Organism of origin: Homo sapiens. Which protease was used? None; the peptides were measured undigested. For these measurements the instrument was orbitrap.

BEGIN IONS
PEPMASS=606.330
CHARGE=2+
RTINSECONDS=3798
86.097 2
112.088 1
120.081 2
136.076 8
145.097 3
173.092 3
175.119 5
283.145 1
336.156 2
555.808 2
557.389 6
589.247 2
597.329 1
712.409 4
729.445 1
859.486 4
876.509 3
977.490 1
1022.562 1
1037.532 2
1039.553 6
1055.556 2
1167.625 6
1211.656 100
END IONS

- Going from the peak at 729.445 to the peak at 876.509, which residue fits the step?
  For a gap of 147.064, the match is phenylalanine (F), with residue mass 147.068.

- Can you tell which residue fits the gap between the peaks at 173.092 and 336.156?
  They sit 163.064 apart, and that matches tyrosine (Y) (residue mass 163.063).

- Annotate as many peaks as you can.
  {"y(1)": 175.119, "y(4)": 557.389, "y(6)": 729.445, "y(7)": 876.509, "y(9)++": 555.808, "b(2)": 173.092, "b(3)": 336.156, "b(9)": 1037.532, "y(6)-NH3": 712.409, "y(7)-NH3": 859.486, "a(2)": 145.097, "parent-H2O++": 597.329, "parent": 1211.656, "L/I immonium": 86.097, "R-NH3 immonium": 112.088, "F immonium": 120.081, "Y immonium": 136.076}

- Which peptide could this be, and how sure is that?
  TAYFGDLIRR (confident, 99%)